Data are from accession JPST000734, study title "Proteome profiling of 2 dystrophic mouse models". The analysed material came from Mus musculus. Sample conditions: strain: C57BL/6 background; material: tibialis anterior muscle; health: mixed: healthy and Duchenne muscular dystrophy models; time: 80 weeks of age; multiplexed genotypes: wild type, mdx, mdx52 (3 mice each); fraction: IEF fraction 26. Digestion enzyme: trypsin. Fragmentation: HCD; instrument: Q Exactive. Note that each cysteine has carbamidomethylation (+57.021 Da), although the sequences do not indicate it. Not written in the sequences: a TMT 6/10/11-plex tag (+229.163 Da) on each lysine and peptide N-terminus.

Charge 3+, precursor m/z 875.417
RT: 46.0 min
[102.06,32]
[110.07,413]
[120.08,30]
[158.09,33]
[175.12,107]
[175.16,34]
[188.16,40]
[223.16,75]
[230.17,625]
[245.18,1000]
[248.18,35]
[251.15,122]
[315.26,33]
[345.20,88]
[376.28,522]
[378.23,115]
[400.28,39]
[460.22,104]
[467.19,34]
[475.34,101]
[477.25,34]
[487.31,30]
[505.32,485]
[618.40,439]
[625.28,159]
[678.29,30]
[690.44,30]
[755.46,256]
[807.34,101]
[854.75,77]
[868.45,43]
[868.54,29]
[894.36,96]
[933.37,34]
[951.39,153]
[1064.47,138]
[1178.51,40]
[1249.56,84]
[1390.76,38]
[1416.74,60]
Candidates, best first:
1. DDW(diox)ESGLNAM(ox)ECALHLEK (very likely, 90%)
PTMs: dioxidation on W3 and oxidation on M10 | Chemical formula: C105[13C]8H176N26[15N]2O39S2 | Monoisotopic mass: 2623.2300 Da | Bonds covered: 14 of 17 | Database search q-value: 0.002 | Residues the ladder does not order: M10-A13
Marked peaks: immonium E 102.06; immonium H 110.07; internal LH-CO 223.16; tag ion 230.17; internal LH 251.15; b1 345.20; y1 376.28; y4 2+ 378.23; b2 460.22; y2-H2O 487.31; y2 505.32; y3 618.40; b3 678.29; y4 755.46; b4 807.34; y5 868.54; b5 894.36; b6-H2O 933.37; b6 951.39; b7 1064.47; b8 1178.51; b9 1249.56